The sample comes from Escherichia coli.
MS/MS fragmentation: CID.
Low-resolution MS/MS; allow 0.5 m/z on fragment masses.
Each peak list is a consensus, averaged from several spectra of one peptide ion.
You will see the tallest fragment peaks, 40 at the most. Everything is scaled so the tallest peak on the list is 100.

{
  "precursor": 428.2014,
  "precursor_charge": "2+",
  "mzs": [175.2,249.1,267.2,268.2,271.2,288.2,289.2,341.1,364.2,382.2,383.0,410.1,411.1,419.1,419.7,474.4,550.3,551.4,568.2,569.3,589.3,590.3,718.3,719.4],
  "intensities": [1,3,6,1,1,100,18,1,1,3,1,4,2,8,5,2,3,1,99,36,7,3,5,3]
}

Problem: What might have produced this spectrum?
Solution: HEDADLR
Assignment confidence: 0.99

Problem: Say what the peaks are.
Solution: y1 = 175.2, b2-H2O = 249.1, b2 = 267.2, y2 = 288.2, b3-H2O = 364.2, b3 = 382.2, y4 = 474.4, b5-H2O = 550.3, b5-H2O iso1 = 551.4, b5 = 568.2, b5 iso1 = 569.3, y5 = 589.3, y5 iso1 = 590.3, y6 = 718.3, y6 iso1 = 719.4

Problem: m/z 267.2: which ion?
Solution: mz=267.2; ion=b2; description=the first 2 residues (HE), charge 1+

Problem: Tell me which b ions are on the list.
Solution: b2, b3 and b5.

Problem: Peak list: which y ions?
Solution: y1, y2, y4, y5 and y6.